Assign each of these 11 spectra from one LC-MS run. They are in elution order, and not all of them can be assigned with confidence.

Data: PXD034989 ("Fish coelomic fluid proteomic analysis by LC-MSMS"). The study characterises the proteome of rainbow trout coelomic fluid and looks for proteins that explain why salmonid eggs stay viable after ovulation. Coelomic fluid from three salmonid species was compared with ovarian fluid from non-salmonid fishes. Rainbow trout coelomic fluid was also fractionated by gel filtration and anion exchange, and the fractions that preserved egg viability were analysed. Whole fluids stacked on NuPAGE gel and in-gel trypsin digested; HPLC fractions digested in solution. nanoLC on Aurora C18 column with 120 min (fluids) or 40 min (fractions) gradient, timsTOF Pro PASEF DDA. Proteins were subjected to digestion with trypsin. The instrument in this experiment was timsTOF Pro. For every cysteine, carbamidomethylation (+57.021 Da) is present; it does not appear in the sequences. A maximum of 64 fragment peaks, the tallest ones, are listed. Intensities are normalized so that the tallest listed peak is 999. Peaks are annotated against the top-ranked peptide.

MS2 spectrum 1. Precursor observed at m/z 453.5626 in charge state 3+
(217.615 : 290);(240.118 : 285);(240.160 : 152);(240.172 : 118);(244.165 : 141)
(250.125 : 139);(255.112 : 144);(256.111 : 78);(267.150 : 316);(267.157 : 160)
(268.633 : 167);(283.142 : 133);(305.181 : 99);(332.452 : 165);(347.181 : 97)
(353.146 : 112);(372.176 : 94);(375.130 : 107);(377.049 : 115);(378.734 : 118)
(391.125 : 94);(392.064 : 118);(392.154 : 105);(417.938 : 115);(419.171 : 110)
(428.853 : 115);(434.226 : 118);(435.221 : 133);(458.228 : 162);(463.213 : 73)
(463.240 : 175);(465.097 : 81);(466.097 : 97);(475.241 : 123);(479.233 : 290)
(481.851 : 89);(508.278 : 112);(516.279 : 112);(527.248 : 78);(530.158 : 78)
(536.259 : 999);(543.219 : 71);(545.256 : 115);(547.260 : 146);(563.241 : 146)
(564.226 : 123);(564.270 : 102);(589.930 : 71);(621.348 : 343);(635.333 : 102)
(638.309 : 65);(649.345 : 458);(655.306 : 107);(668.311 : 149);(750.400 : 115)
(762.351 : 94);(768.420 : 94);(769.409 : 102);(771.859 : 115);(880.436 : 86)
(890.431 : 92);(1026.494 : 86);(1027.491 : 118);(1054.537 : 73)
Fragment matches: 305.181 y3 +TGK, 434.226 y4 +E, 217.615 y4++, 880.436 y8, 479.233 b4, 240.118 b4++, 536.259 b5 +G, 268.633 b5++, 649.345 b6 +I, 545.256 y5-H2O, 347.181 b3-H2O, 621.348 a6
Hits:
* [-17.0265]-QRPNGIFEETGK (90%)

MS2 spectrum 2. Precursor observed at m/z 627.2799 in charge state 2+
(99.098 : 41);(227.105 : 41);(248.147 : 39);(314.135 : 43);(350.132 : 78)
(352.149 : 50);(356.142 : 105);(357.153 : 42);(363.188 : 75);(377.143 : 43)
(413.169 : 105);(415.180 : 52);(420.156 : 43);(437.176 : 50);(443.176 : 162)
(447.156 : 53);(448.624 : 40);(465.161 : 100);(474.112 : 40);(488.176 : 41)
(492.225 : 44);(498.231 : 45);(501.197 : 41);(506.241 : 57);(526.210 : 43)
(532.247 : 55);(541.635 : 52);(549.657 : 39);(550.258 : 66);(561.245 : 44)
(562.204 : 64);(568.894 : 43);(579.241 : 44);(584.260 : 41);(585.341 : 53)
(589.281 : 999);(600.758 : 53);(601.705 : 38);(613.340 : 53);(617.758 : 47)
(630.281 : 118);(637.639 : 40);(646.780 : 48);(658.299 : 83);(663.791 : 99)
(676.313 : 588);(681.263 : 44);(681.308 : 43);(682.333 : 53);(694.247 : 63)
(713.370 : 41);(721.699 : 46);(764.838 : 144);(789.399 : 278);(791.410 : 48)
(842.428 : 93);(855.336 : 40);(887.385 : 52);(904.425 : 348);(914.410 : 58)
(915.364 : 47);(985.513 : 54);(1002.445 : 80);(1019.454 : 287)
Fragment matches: 363.188 y3 +ESK, 492.225 y4 +E, 589.281 y5 +P, 676.313 y6 +S, 789.399 y7 +L, 904.425 y8 +D, 1019.454 y9 +D, 350.132 b3 +SFD, 465.161 b4 +D, 658.299 y6-H2O, 447.156 b4-H2O, 314.135 int SPE, 356.142 int PEE, 443.176 int SPEE
Hits:
* SFDDLSPEESK (99%)

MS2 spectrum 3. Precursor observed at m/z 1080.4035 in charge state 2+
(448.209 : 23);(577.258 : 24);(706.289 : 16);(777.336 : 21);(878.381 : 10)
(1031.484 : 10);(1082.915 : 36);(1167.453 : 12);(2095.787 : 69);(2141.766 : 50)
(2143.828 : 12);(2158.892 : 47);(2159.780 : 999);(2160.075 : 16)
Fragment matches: 448.209 y4, 577.258 y5 +E, 706.289 y6 +E, 777.336 y7 +A, 878.381 y8 +T, 1167.453 y10 +CE, 2159.780 prec
Hits:
* M[+15.9949]EDAGM[+15.9949]YYCETAEEGTDR (90%)

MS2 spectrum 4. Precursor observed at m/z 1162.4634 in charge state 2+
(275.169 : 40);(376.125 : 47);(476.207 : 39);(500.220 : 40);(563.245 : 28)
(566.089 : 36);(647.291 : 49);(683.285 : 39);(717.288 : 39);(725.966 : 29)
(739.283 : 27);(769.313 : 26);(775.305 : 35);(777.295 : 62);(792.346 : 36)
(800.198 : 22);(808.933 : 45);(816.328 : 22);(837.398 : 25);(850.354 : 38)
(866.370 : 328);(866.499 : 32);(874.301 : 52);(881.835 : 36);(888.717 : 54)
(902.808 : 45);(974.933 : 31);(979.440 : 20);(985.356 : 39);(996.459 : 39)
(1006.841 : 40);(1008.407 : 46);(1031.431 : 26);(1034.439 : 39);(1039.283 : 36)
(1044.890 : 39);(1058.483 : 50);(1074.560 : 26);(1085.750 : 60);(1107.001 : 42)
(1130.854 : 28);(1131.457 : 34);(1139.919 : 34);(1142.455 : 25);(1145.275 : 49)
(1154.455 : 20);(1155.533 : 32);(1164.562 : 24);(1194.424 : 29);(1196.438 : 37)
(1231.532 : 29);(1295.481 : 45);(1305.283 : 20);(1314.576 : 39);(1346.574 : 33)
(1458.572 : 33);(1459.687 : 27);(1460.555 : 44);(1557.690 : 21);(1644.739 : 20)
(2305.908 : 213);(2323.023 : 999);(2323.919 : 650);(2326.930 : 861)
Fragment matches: 769.313 y6, 866.370 y7 +P, 1231.532 y10 +TTY, 777.295 b7, 1194.424 b11, 1295.481 b12 +T, 1458.572 b13 +Y, 2323.919 prec
Hits:
* MDEAVCASDNTTYPSECVM[+15.9949]K (90%)

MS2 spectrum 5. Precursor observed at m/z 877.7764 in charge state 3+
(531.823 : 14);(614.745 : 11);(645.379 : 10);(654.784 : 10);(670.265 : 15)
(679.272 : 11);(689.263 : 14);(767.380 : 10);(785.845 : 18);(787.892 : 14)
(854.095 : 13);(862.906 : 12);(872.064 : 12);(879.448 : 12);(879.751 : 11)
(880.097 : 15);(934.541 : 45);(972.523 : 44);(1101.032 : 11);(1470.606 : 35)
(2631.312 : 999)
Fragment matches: 934.541 y8, 531.823 y9++ +K, 689.263 b5, 614.745 b10++, 679.272 b11++ +E, 1470.606 b12 +L, 670.265 b11-H2O++, 2631.312 prec
Hits:
* YCVEHPNCPAELVKPIHELAVR (90%)

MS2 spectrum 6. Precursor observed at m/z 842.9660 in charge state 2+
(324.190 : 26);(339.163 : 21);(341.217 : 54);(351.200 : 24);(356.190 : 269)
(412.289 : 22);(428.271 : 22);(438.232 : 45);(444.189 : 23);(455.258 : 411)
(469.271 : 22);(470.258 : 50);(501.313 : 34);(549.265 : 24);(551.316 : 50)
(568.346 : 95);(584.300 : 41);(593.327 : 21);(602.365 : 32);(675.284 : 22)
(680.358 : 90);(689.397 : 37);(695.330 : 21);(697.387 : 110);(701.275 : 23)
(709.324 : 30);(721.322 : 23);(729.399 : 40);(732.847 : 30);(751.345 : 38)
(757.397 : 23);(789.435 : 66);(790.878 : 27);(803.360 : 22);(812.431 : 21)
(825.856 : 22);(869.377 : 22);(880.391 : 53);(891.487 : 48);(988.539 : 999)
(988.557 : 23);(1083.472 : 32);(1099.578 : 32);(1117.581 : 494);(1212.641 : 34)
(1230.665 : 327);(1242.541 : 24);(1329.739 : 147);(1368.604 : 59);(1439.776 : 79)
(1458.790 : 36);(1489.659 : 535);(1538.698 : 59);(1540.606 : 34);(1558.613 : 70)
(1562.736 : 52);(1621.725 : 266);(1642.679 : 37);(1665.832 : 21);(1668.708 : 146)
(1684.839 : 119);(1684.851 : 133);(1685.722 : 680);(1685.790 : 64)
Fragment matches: 501.313 y4, 602.365 y5 +T, 689.397 y6 +S, 891.487 y8 +TT, 988.539 y9 +P, 1117.581 y10 +E, 1230.665 y11 +I, 1329.739 y12 +V, 729.399 y13++ +Q, 356.190 b3 +NLQ, 455.258 b4 +V, 568.346 b5 +I, 697.387 b6 +E, 1099.578 y10-H2O, 1439.776 y13-H2O, 339.163 b3-NH3, 438.232 b4-NH3, 551.316 b5-NH3, 680.358 b6-NH3, 341.217 int LQV, 470.258 int QVIE
Hits:
* NLQVIEPTTSTLNVR (99%)
Likely also present: M[+15.9949]PQASFQEMAGMVDK, charge 2, m/z 843.37; its peaks: 444.189 b4, 549.265 y5, 751.345 y7, 880.391 y8, 1242.541 y11, 1538.698 y14

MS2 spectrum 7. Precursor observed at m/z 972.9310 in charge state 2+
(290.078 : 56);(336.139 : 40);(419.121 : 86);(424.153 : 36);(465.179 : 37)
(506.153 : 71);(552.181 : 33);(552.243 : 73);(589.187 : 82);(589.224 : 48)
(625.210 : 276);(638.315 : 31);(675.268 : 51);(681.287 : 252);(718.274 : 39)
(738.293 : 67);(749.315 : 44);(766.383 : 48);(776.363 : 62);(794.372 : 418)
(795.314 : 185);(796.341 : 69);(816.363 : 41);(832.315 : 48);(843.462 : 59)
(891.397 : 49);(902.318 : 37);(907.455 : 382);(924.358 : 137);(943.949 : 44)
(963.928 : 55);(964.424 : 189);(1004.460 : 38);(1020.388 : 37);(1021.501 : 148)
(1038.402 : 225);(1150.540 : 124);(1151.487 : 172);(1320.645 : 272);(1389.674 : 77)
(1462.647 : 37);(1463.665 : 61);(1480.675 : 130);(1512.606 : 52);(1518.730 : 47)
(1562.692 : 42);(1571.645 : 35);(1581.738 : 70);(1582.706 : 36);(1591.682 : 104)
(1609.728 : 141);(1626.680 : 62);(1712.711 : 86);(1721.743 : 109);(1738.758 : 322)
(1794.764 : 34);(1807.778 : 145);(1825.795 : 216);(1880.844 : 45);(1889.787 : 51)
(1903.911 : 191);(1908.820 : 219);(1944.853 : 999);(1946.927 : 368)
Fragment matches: 336.139 y3 +EST, 465.179 y4 +E, 625.210 y5 +C, 738.293 y6 +L, 795.314 y7 +G, 924.358 y8 +E, 1038.402 y9 +N, 1151.487 y10 +L, 552.243 b4, 681.287 b5 +E, 794.372 b6 +I, 907.455 b7 +L, 1021.501 b8 +N, 1150.540 b9 +E, 1320.645 b11 +GL, 1480.675 b12 +C, 1609.728 b13 +E, 1738.758 b14 +E, 1825.795 b15 +S, 1020.388 y9-H2O, 776.363 b6-H2O, 843.462 b7-CH4SO, 1721.743 b14-NH3, 1807.778 b15-H2O, 963.928 prec-H2O++, 964.424 prec-NH3++, 1944.853 prec, 290.078 int CE, 419.121 int CEE, 424.153 int M[+15.9949]EF, 506.153 int CEES
Hits:
* KM[+15.9949]EFEILNEGLCEEST (99%)

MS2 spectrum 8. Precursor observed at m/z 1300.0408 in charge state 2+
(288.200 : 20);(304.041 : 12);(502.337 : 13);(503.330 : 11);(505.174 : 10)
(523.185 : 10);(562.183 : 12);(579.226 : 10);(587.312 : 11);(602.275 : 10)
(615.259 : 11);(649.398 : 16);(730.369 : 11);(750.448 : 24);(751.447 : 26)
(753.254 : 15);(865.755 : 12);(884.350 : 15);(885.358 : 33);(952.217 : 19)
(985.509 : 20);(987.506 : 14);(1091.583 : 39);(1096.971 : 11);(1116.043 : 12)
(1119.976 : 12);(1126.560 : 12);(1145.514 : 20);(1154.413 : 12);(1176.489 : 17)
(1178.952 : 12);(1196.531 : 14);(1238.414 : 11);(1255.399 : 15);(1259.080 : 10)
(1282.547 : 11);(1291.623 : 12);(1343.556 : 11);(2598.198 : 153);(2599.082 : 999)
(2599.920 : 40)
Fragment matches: 288.200 y2 +LR, 502.337 y4 +LT, 649.398 y5 +F, 750.448 y6 +T, 523.185 b4, 884.350 b7 +TM[+15.9949]L, 505.174 b4-H2O, 753.254 b6-H2O, 2599.082 prec
Hits:
* EFMDTM[+15.9949]LGDCSGNEDMTFLTLR (90%)

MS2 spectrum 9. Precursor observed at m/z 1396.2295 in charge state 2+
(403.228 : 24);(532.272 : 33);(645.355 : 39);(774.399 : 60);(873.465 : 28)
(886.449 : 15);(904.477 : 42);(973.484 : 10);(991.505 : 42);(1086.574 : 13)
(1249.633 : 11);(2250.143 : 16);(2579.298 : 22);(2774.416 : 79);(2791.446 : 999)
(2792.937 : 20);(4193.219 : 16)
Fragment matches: 403.228 y3 +DIR, 532.272 y4 +E, 645.355 y5 +L, 774.399 y6 +E, 873.465 y7 +V, 1086.574 y9 +NV, 1249.633 y10 +Y, 2250.143 y19, 2579.298 y22 +TLD, 904.477 b8, 991.505 b9 +S, 2791.446 prec
Hits:
* VITLDTNFSPVNQLYNVVELEDIR (90%)

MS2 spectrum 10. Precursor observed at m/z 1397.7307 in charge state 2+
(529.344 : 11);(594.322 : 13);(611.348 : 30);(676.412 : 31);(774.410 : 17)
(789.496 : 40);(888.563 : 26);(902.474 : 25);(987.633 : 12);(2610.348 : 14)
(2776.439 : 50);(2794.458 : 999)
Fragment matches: 529.344 y4, 676.412 y5 +F, 789.496 y6 +L, 888.563 y7 +V, 987.633 y8 +V, 2610.348 y23, 611.348 b6, 774.410 b7 +Y, 902.474 b8 +Q, 594.322 b6-NH3, 2794.458 prec
Hits:
* LAQANIYQTDSATSEDVVVLFQLLR (90%)

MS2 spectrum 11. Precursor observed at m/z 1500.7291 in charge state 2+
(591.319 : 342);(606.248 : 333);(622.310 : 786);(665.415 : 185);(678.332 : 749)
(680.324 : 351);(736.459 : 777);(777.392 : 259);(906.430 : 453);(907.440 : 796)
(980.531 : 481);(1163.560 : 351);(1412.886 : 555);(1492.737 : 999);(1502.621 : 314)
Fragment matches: 678.332 y6, 777.392 y7 +V, 906.430 y8 +E, 665.415 b6, 736.459 b7 +A, 980.531 b9 +PM[+15.9949]
Hits:
* LPIIDIAPM[+15.9949]DVGAPDQEFGVEVGPVCFV (60%)